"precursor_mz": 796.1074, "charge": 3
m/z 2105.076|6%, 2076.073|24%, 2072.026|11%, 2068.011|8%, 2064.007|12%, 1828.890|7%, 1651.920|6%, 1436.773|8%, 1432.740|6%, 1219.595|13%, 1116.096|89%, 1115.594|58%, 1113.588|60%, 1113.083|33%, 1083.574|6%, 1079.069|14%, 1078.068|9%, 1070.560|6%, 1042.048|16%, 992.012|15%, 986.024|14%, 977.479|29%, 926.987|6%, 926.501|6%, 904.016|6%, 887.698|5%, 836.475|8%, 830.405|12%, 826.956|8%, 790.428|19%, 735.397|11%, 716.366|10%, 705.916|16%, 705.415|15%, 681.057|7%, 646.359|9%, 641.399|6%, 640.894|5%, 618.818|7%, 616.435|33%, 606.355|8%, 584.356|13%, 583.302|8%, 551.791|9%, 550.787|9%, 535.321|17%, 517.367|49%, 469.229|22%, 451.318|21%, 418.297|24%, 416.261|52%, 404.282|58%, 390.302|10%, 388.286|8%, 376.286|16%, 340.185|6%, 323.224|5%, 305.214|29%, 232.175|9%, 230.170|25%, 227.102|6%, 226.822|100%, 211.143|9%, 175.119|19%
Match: [TMTpro]-VMAEK[TMTpro]LEFNGQDLQR [99%]
Molecular formula: C92[13C]14H174N24[15N]4O31S
Mass error: +1.3 ppm
Measured neutral mass: 2385.300 Da
Peak labels:
404.282  b1
416.261  y3
305.214  intact tag
977.479  y8
790.428  precursor-NH3^3
175.119  y1
535.321  b2
705.916  b7^2 M+1
376.286  a1
705.415  b7^2
992.012  y14^2
986.024  b12^2
584.356  b5^2
1219.595  y10
830.405  y7
735.397  b4
716.366  y6
826.956  b9-H2O^2
606.355  b3
641.399  b6^2 M+1
1651.920  y11
926.501  y13^2
640.894  b6^2

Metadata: Protease: trypsin. Which instrument? Orbitrap Fusion Lumos.